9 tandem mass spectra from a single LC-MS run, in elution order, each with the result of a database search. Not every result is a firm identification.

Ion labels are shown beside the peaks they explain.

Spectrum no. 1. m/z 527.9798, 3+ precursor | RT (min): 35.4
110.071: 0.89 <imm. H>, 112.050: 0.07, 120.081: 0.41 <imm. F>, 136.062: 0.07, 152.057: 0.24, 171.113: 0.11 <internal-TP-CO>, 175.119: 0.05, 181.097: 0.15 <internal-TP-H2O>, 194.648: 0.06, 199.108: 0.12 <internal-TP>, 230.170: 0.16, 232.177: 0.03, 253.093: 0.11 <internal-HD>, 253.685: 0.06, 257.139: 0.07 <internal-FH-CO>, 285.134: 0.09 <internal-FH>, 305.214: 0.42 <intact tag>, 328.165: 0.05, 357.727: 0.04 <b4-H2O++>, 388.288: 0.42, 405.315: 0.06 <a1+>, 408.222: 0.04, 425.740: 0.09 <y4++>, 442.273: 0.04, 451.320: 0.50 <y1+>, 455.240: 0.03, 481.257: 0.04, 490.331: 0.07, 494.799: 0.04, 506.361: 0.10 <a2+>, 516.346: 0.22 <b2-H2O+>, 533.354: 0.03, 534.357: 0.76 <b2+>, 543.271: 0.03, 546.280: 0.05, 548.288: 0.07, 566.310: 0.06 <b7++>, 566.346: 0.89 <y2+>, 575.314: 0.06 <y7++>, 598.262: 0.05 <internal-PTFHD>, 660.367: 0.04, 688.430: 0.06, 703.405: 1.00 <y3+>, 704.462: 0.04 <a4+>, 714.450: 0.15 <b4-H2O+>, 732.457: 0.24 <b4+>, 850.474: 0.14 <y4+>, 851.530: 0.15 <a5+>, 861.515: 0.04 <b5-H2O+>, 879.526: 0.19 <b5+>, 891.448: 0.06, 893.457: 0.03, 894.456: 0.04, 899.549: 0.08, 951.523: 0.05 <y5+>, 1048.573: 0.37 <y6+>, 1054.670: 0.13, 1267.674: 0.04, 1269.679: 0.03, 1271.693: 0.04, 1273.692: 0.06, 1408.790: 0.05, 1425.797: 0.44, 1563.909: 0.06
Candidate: K[TMTpro]TPTFHDK[TMTpro] (confidence 0.60) / [TMTpro]-KTPTFHDK[TMTpro] (confidence 0.35)
Positional isomers that this scan does not fully resolve.

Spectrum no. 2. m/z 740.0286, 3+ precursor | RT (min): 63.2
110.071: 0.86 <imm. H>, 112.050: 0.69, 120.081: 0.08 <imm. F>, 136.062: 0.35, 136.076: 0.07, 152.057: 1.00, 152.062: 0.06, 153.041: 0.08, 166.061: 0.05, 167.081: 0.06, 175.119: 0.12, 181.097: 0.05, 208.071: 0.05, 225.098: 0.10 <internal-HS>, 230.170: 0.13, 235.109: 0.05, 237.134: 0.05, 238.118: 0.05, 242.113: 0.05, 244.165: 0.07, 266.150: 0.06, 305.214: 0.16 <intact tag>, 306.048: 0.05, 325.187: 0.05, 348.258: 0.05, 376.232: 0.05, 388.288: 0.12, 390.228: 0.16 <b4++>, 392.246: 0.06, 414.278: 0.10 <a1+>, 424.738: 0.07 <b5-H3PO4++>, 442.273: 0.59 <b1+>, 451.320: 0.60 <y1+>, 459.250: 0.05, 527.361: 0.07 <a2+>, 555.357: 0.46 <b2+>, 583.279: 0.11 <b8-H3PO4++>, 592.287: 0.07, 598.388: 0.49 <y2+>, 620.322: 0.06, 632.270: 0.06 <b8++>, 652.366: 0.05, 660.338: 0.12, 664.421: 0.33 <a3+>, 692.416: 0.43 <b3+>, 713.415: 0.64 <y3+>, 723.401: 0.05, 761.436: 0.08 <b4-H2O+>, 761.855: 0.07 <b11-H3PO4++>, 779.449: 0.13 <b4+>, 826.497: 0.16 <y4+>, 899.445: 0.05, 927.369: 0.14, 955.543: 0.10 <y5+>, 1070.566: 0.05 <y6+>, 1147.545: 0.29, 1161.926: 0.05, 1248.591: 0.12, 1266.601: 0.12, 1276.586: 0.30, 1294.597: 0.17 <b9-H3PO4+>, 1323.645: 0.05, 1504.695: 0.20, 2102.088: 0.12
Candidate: [TMTpro]-HIHSS[Phospho]SDDEIDFK[TMTpro] (confidence 0.90) / [TMTpro]-HIHSSS[Phospho]DDEIDFK[TMTpro] (confidence 0.05)
Positional isomers that this scan does not fully resolve.
Monoisotopic mass: 2217.0600 Da; Precursor mass error: +1.8 ppm; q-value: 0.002; Residues whose order the peaks leave open: S5-D7

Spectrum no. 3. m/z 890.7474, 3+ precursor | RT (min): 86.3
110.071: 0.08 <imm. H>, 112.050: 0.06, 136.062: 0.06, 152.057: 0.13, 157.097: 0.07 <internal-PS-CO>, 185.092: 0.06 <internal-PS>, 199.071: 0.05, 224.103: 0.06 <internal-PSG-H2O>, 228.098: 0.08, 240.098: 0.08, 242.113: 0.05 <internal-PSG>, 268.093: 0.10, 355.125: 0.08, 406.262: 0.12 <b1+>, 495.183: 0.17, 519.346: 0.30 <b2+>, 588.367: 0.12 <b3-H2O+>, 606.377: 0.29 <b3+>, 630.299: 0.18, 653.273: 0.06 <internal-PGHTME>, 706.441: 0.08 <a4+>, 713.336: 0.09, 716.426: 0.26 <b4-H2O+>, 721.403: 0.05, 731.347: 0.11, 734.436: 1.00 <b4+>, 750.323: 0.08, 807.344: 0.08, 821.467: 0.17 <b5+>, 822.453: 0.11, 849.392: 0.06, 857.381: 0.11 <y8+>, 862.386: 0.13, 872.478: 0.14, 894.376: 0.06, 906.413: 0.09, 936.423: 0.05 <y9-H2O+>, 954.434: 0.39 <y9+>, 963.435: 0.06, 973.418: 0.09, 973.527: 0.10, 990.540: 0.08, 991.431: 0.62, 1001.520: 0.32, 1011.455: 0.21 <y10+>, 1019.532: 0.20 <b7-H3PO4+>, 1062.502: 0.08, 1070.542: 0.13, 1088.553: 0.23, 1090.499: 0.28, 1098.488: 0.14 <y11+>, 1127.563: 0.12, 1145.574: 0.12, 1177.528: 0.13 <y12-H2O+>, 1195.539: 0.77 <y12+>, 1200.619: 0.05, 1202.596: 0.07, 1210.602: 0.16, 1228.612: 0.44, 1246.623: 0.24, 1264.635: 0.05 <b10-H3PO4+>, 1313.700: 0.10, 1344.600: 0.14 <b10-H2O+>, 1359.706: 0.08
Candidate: [TMTpro]-TLSQSS[Phospho]ESGTLPSGPPGHTMEVS (confidence 0.80) / [TMTpro]-TLSQSSES[Phospho]GTLPSGPPGHTMEVS (confidence 0.15)
Positional isomers that this scan does not fully resolve.

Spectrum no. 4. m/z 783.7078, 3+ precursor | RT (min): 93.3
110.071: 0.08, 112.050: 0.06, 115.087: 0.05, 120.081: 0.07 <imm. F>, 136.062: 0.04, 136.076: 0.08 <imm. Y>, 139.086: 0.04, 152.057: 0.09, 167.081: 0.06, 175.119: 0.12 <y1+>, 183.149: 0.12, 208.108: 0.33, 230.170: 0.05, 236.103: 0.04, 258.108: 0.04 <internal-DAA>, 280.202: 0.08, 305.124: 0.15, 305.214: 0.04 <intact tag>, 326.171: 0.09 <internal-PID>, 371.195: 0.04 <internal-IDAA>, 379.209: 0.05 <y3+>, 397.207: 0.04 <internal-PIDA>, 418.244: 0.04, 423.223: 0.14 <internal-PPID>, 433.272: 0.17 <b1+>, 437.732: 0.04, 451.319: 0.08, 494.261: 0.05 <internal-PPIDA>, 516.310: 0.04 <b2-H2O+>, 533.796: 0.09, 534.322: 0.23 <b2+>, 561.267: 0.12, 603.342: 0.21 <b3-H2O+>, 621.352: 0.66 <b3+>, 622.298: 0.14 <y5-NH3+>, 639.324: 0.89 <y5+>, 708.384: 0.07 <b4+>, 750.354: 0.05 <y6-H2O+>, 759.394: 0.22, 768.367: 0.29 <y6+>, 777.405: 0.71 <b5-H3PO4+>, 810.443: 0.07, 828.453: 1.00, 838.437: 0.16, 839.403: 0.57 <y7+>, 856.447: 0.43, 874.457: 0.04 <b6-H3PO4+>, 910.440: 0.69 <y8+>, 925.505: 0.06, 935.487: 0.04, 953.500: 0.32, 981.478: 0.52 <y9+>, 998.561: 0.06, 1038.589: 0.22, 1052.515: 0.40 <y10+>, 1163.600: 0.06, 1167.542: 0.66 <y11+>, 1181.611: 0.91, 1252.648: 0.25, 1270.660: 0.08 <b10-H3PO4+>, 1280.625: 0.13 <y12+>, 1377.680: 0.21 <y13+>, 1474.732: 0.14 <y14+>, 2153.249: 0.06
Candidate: [TMTpro]-QTSSS[Phospho]PPIDAAAAEPYGFR (confidence 0.98)
Monoisotopic mass: 2348.1010 Da; Precursor mass error: +0.2 ppm; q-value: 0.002; Residues whose order the peaks leave open: P15-Y16, G17-F18

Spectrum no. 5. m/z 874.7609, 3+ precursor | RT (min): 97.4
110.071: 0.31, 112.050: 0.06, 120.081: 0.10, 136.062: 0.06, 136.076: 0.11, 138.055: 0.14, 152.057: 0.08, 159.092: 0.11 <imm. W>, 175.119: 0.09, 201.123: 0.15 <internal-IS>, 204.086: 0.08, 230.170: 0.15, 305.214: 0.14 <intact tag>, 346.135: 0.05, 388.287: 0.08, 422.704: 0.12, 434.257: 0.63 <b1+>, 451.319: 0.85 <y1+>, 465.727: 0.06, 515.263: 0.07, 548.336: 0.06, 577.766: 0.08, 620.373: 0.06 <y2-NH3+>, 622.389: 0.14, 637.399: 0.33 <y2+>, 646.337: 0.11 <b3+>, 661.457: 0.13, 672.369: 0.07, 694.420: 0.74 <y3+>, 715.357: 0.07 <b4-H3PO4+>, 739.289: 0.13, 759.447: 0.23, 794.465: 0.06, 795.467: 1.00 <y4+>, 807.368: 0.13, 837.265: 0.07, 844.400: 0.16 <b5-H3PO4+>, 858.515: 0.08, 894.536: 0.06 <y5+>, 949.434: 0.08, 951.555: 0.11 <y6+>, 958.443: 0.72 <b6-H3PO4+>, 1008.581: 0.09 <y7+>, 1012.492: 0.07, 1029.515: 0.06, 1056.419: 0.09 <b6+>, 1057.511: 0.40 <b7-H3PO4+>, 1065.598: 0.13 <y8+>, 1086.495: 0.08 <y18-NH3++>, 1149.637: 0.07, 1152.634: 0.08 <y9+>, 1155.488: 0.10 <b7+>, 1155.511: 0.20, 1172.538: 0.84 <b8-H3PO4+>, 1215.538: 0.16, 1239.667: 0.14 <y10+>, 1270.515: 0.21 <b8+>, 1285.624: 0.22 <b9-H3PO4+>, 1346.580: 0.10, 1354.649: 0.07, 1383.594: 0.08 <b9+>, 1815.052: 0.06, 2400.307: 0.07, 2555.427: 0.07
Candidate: [TMTpro]-EPN[Deamidated]S[Phospho]ENVDISSGGGVTGWK[TMTpro] (confidence 0.90)
Monoisotopic mass: 2621.2507 Da; Precursor mass error: +3.9 ppm; Residues whose order the peaks leave open: P2-N3, S4-N6

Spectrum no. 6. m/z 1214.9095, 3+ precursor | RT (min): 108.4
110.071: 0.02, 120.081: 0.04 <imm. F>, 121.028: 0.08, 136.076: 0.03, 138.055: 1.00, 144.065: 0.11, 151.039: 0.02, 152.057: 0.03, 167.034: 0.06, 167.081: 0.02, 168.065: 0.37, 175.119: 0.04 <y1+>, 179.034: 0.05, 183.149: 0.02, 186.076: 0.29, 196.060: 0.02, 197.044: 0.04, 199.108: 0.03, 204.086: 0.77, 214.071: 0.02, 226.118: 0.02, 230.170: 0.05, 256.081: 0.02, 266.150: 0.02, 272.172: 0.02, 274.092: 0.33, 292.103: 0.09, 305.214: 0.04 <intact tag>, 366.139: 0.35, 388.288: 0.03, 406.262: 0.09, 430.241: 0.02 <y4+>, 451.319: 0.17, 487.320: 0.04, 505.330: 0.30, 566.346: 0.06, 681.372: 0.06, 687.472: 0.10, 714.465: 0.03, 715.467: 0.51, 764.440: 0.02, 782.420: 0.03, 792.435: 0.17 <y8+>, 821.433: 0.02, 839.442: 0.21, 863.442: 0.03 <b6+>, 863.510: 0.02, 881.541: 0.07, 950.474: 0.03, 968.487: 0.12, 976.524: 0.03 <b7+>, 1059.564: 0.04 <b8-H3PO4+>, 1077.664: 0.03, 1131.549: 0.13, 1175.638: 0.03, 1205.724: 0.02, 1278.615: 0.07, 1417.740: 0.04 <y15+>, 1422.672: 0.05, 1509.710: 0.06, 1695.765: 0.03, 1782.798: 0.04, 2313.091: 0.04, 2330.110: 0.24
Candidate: [TMTpro]-GTTPSDLT[Phospho]PDDS[Phospho]PLQSFPASPTATPPPAPASR picked at isotope +2 (confidence 0.25) / [TMTpro]-GTTPSDLT[Phospho]PDDSPLQS[Phospho]FPASPTATPPPAPASR picked at isotope +2 (confidence 0.15) / [TMTpro]-GTTPSDLT[Phospho]PDDSPLQSFPASPTAT[Phospho]PPPAPASR picked at isotope +2 (confidence 0.05) / other (confidence 0.55)
Positional isomers that this scan does not fully resolve.

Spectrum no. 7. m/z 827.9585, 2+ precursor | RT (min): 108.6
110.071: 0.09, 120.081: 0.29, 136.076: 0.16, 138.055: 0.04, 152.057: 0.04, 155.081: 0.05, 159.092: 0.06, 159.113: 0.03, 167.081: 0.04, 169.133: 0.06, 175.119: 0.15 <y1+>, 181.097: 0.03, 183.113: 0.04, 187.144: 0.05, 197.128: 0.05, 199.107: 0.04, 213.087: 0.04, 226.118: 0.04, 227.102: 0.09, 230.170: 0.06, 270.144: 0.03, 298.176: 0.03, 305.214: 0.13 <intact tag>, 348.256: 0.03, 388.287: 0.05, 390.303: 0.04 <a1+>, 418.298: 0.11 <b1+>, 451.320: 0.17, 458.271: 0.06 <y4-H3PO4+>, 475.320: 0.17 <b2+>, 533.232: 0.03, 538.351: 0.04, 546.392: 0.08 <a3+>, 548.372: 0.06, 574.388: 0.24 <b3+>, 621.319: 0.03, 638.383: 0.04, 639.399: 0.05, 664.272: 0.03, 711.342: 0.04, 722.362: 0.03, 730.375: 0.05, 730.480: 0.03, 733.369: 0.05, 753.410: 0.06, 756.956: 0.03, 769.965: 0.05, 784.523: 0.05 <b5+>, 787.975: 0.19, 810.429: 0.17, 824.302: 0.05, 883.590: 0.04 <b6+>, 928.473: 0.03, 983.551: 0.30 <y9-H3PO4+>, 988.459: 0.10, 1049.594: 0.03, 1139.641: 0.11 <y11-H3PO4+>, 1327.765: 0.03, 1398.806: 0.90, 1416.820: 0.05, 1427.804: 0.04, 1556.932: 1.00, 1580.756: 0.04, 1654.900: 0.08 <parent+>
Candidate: [TMTpro]-LGVPIVTDS[Phospho]TLR (confidence 0.70) / [TMTpro]-LGVPIVTDST[Phospho]LR (confidence 0.20) / [TMTpro]-LGVPIVT[Phospho]DSTLR (confidence 0.05)
Positional isomers that this scan does not fully resolve.

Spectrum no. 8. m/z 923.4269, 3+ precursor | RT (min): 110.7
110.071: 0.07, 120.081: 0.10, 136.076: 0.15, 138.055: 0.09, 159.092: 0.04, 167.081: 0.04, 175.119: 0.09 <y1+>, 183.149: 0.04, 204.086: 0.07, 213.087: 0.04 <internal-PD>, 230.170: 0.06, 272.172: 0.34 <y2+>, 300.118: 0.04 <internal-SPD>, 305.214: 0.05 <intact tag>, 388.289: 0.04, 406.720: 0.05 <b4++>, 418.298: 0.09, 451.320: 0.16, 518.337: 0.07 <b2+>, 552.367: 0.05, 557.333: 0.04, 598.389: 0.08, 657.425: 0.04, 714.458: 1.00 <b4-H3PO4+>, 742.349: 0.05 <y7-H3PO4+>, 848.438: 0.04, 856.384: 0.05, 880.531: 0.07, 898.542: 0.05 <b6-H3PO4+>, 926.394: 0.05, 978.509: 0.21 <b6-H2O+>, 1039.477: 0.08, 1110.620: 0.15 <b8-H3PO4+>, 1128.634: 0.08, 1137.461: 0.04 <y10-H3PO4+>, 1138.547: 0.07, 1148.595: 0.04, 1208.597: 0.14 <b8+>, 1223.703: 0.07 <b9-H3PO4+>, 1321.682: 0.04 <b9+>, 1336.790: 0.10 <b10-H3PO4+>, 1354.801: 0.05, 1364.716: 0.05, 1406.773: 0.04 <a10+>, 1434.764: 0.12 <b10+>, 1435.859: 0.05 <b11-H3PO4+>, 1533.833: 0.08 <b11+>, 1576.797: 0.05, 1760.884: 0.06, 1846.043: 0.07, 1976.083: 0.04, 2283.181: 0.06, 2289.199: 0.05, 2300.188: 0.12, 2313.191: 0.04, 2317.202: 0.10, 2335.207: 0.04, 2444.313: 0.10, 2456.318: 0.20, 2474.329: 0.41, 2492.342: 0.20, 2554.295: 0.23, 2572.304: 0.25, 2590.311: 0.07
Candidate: [TMTpro]-GRLT[Phospho]PSPDIIVLS[Phospho]DNEASS[Phospho]PR (confidence 0.80) / [TMTpro]-GRLT[Phospho]PSPDIIVLS[Phospho]DNEAS[Phospho]SPR (confidence 0.15)
Positional isomers that this scan does not fully resolve.

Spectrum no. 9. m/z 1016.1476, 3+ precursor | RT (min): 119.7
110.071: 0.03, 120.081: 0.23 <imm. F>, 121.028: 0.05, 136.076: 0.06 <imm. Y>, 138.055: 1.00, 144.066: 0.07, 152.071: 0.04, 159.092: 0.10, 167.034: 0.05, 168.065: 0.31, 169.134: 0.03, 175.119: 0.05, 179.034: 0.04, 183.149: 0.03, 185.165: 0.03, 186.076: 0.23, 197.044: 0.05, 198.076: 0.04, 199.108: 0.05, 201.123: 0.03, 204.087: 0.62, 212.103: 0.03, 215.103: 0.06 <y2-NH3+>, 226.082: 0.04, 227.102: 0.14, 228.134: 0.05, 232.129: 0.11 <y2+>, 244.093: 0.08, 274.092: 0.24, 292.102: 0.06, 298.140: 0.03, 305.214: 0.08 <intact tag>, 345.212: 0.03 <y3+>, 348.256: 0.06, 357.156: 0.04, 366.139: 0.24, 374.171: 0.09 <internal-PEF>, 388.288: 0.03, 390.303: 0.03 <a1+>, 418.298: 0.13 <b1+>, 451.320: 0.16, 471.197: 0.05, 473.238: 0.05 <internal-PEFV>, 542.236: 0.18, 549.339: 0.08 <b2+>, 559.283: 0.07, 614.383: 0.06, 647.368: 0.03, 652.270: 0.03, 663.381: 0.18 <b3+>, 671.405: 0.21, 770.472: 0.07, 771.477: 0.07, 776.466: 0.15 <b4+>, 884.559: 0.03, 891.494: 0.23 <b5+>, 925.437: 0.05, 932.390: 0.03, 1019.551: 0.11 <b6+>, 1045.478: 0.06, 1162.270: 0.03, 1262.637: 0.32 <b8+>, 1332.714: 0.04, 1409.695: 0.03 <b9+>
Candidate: [TMTpro]-IMNLDQNEFAGFS[Phospho]YTNPEFVINV (confidence 0.40) / [TMTpro]-IMNLDQNEFAGFSYT[Phospho]NPEFVINV (confidence 0.35) / [TMTpro]-IMNLDQNEFAGFSY[Phospho]TNPEFVINV (confidence 0.15)
Positional isomers that this scan does not fully resolve.

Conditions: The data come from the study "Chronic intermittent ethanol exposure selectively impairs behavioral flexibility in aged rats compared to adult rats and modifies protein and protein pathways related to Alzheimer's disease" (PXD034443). Organism: Rattus norvegicus. Sample details: material: hippocampus; time: young adult (8 weeks old at start); extract: phosphopeptide enrichment; tmt mix: ethanol gavage and water gavage rats; fraction: 10. The peptides result from digestion with trypsin. Run on Q Exactive HF.